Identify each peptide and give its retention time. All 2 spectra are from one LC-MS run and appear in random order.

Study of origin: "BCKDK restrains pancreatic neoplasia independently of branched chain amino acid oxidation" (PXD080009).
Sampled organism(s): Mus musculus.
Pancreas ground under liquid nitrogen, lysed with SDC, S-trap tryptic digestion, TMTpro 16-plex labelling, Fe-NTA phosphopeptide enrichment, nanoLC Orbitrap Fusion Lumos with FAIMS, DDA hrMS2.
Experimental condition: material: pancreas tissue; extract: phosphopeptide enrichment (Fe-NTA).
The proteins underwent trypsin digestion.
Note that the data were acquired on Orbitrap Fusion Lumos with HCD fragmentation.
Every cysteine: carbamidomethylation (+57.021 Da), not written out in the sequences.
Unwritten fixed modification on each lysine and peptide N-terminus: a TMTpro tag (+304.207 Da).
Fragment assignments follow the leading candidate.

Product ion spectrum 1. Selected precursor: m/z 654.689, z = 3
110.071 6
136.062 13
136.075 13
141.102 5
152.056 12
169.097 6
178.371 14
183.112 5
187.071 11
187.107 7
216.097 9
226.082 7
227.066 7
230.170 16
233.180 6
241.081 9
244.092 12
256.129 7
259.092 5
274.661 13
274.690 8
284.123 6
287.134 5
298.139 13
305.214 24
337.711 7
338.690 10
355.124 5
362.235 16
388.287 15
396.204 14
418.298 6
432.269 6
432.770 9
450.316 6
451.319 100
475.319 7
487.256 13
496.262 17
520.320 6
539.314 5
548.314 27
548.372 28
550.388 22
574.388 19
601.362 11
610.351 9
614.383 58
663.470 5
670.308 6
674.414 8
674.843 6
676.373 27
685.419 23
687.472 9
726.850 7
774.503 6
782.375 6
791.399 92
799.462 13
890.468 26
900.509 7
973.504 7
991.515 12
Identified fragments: Imm-Y (136.075); internal-TN (216.097); internal-QD (244.092); internal-ATN (287.134); cleaved tag (305.214); b(1) (362.235); y(1) (451.319); a(2) (520.320); b(2) (548.314); y(2) (614.383); b(3) (676.373); y(3) (685.419); b(4) (791.399); y(4) (799.462); b(5) (890.468); y(5) (900.509); b(6)-H2O (973.504); b(6) (991.515)
Plausible peptides: {"GWQDVTATNAYK": "99%"}
Retention time: 96.8 min

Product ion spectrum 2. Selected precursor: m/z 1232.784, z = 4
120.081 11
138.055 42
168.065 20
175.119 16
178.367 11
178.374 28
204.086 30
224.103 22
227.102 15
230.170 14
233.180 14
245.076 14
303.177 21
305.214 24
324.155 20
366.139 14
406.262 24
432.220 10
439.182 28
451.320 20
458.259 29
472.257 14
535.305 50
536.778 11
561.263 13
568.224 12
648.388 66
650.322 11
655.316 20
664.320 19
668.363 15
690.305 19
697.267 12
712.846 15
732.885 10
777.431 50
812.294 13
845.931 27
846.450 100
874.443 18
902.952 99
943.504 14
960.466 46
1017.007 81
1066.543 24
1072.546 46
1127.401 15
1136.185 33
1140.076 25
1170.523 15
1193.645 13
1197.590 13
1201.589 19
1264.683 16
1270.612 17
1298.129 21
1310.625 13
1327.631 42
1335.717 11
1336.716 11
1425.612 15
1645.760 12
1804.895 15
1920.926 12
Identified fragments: Imm-F (120.081); y(1) (175.119); internal-PE (227.102); internal-ED (245.076); y(2) (303.177); cleaved tag (305.214); internal-PPE (324.155); b(1) (406.262); y(3) (432.220); internal-PPED (439.182); b(2) (535.305); y(4) (561.263); internal-PPEDE (568.224); b(3) (648.388); y(9)(2+) (668.363); y(5) (690.305); internal-PPEDEE (697.267); y(10)(2+) (732.885); b(4) (777.431); y(12)(2+) (845.931); b(5)-H3PO4 (846.450); y(13)(2+) (874.443); y(14)(2+) (902.952); b(6)-H3PO4 (943.504); y(15)(2+) (960.466); y(16)(2+) (1017.007); y(17)(2+) (1066.543); b(7)-H3PO4 (1072.546); y(18)(2+) (1140.076); b(7) (1170.523); y(7) (1193.645); y(19)(2+) (1197.590); b(8)-H3PO4 (1201.589); y(8) (1264.683); y(9) (1335.717); y(9) M+1 (1336.716); b(10)-H3PO4 (1425.612); y(14) (1804.895)
Plausible peptides: {"TELES[Phospho]PEES[Phospho]GPPEDEEDAEDFVIDGGPEEAAAKEEEQR": "99%"}
Retention time: 138.0 min